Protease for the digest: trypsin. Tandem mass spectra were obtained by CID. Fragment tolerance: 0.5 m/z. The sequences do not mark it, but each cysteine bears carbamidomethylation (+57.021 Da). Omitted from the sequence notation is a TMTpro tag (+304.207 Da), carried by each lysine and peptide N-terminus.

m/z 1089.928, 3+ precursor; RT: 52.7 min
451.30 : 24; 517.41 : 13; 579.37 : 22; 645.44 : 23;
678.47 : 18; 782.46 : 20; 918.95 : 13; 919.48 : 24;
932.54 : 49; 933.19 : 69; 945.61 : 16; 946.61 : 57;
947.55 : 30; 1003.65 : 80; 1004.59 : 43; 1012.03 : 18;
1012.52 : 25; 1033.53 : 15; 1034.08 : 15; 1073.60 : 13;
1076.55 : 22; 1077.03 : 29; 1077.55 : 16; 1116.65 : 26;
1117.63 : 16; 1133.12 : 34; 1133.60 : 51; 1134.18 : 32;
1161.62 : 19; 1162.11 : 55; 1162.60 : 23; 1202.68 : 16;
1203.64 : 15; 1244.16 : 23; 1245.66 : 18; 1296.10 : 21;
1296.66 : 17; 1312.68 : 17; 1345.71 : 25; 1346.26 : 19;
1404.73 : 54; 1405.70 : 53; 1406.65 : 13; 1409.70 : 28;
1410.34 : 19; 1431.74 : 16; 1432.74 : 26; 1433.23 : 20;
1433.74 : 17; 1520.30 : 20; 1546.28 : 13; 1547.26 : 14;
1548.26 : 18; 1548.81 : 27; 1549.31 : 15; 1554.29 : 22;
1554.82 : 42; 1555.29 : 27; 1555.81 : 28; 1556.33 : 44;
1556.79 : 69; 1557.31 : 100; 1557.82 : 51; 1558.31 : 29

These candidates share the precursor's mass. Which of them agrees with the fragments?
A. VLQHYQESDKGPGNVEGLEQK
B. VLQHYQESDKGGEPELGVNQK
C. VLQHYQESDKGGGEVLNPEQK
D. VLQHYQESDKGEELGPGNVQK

D, sequence VLQHYQESDKGEELGPGNVQK.

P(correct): 99%
Matched peaks: 451.30 (y1) | 579.37 (y2) | 678.47 (y3) | 946.61 (y6) | 1003.65 (y7) | 1116.65 (y8) | 1245.66 (y9) | 1431.74 (y11) | 932.54 (y12++) | 1033.53 (y14++) | 1162.60 (y16++) | 1312.68 (y18++) | 1432.74 (y20++) | 517.41 (b2) | 645.44 (b3) | 782.46 (b4) | 945.61 (b5) | 1073.60 (b6) | 1202.68 (b7) | 1404.73 (b9) | 919.48 (b10++) | 1012.52 (b12++) | 1077.03 (b13++) | 1133.12 (b14++) | 1161.62 (b15++) | 1296.10 (b18++) | 1345.71 (b19++) | 1409.70 (b20++) | 1004.59 (y7 isotope) | 1117.63 (y8 isotope) | 1405.70 (b9 isotope)